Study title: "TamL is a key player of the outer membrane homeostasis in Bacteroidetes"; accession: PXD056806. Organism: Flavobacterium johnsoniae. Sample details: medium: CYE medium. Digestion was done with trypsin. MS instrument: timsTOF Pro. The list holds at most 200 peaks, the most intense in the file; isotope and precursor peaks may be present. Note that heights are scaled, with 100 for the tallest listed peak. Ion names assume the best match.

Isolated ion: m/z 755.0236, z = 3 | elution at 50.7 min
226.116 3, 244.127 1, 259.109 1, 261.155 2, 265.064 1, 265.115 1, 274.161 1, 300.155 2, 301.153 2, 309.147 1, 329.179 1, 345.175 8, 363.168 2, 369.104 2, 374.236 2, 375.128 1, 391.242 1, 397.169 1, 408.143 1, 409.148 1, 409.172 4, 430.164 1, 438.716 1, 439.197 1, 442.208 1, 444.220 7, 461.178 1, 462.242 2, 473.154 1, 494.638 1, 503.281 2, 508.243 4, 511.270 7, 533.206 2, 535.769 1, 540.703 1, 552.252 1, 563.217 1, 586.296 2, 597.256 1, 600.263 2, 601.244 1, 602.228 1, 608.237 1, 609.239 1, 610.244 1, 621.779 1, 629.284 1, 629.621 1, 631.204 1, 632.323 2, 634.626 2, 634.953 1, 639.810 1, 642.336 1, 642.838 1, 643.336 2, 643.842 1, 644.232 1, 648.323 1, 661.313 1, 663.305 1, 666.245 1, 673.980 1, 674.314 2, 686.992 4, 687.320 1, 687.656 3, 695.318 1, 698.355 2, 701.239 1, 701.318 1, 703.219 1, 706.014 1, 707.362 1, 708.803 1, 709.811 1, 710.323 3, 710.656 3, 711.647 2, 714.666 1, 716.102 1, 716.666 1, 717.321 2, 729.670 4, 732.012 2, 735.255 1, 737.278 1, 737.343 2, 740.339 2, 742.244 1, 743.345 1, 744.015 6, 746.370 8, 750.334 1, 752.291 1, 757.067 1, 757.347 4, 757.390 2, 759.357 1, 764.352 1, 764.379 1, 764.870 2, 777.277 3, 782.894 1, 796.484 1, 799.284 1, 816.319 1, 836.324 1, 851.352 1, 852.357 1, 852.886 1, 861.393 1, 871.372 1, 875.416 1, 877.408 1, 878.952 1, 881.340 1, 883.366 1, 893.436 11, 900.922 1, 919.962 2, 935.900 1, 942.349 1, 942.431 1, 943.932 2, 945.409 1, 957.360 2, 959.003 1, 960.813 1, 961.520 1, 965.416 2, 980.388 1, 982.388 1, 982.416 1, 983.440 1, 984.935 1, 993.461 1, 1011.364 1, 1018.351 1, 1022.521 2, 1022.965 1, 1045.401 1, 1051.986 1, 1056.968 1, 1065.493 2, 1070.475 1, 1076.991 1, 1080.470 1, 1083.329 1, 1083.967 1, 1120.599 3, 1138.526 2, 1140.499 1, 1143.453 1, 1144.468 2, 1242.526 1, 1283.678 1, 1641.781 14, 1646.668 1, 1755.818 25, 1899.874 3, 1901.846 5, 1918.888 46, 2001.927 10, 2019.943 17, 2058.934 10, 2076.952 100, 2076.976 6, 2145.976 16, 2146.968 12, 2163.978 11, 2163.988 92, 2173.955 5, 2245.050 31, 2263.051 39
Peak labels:
  261.155 y2
  374.236 y3
  503.281 y4
  632.323 y5
  746.370 y6
  893.436 y7
  511.270 y8²⁺
  1120.599 y9
  1283.678 y10
  642.336 y10²⁺
  764.379 y12²⁺
  1641.781 y13
  1755.818 y14
  1918.888 y15
  2019.943 y16
  673.980 y16³⁺
  2076.952 y17
  2163.988 y18
  244.127 b3
  345.175 b4
  508.243 b5
  851.352 b8
  980.388 b9
  1143.453 b10
  1242.526 b11
  759.357 b13²⁺
  945.409 b16²⁺
  875.416 y7-H2O
  438.716 y7-NH3²⁺
  698.355 y11-NH3²⁺
  1901.846 y15-NH3
  2001.927 y16-H2O
  2058.934 y17-H2O
  2145.976 y18-H2O
  226.116 b3-H2O
  750.334 b13-H2O²⁺
  993.461 b17-NH3²⁺
  2263.051 parent
  408.143 int. DEY
  409.172 int. SGTY
  642.838 y10²⁺ isotope
  2146.968 y18-H2O isotope
Proposed sequence: VSGTYNNDEYVKFNEELNK
Certainty: 0.99
Modified residues: none; Molecular formula: C99H147N25O36; Theoretical neutral mass: 2262.0441 Da; Mass error: +2.2 ppm; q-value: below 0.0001; Protein: DUF4369 domain-containing protein (SAMN05444388_107100, A0A1M5QN41); Residues: 111-129; Protein's organism: Flavobacterium johnsoniae